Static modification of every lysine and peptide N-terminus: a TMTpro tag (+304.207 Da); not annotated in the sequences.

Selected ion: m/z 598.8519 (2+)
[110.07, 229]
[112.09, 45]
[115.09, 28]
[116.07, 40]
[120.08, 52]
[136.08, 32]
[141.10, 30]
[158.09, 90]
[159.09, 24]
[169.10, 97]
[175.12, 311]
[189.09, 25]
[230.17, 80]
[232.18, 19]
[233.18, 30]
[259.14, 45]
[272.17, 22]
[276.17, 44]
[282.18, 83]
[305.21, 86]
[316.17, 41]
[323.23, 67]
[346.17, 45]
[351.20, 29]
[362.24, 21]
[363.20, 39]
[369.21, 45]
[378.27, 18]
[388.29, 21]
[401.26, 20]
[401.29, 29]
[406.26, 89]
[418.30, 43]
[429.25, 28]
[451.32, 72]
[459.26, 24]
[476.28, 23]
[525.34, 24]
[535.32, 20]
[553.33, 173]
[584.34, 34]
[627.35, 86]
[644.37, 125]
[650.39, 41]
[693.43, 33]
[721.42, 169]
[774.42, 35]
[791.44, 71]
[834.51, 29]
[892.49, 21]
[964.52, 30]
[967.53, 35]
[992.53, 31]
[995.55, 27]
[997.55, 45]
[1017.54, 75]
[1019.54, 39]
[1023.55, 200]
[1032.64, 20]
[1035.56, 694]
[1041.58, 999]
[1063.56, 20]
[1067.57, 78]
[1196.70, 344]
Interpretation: TFPALSTR
Confidence: 0.99
Alternative assignments: nothing close
Elemental formula: C48[13C]7H90N12[15N]2O15
Calculated mass: 1195.6886 Da
Error: +0.6 ppm
Share of listed intensity explained: 41%
Bonds covered: 7 of 7
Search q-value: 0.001
Source protein: Neuropilin-1 (NRP1, O14786)
Organism: Homo sapiens
Observed mass: 1195.689 Da
Residues whose order the peaks leave open: none
Peaks accounted for: {"1196.70": "parent", "175.12": "y1", "553.33": "b2", "721.42": "b4", "644.37": "y6", "158.09": "y1-NH3", "406.26": "b1", "627.35": "y6-NH3", "305.21": "intact tag", "282.18": "int PAL", "791.44": "y7", "120.08": "imm F", "259.14": "y2-NH3", "346.17": "y3-NH3", "369.21": "int PALS", "112.09": "imm R-NH3", "276.17": "y2", "650.39": "b3", "316.17": "int FPA", "363.20": "y3", "774.42": "y7-NH3", "693.43": "a4", "834.51": "b5", "429.25": "int FPAL", "525.34": "a2", "459.26": "y4-NH3", "476.28": "y4", "535.32": "b2-H2O", "378.27": "a1"}

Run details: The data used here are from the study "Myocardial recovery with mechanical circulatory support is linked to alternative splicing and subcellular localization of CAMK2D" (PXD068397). In terms of species, the sample is from Homo sapiens. The protease used was trypsin. Instrument: Q Exactive HF-X. Fragments with a clear isotope pattern were recalculated as singly charged ions.